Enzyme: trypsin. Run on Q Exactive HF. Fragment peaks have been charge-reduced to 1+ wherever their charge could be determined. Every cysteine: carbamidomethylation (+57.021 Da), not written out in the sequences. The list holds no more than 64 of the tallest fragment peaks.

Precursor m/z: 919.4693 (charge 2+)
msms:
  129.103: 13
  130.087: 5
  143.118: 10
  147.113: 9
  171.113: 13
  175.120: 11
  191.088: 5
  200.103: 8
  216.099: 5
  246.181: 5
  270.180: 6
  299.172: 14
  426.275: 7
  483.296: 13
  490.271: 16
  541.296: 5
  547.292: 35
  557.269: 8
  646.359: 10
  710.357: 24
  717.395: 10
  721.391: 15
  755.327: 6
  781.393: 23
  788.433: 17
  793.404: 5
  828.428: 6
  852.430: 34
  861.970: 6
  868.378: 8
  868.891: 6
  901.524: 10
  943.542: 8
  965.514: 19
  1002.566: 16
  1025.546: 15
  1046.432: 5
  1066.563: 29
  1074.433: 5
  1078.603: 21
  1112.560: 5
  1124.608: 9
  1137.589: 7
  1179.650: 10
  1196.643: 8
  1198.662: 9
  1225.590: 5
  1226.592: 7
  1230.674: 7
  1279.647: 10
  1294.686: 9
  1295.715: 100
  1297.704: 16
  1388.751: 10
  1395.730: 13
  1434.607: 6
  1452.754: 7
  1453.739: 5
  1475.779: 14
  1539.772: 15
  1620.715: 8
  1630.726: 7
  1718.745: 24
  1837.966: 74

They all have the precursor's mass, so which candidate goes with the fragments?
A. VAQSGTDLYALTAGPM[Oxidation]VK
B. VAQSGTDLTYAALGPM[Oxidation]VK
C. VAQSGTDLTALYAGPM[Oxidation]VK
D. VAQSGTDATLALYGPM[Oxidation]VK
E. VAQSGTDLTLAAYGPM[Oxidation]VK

(E)
Matching b and y ions: 12 for A, 13 for B, 14 for C, 12 for D and 16 for E.

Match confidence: 0.99
Assignments: 547.29 y5 | 852.43 y8 | 1066.56 y10 | 710.36 y6 | 781.39 y7 | 965.51 y9 | 788.43 y8-CH4SO | 1002.57 y10-CH4SO | 490.27 y4 | 1539.77 y15 | 299.17 b3 | 1475.78 y15-CH4SO | 129.10 y1-H2O | 483.30 y5-CH4SO | 171.11 b2 | 1395.73 y13 | 646.36 y6-CH4SO | 1388.75 y14-CH4SO | 1179.65 y11 | 143.12 a2 | 717.40 y7-CH4SO | 1294.69 y12 | 147.11 y1 | 1230.67 y12-CH4SO | 1452.75 y14 | 426.28 y4-CH4SO | 246.18 y2 | 130.09 y1-NH3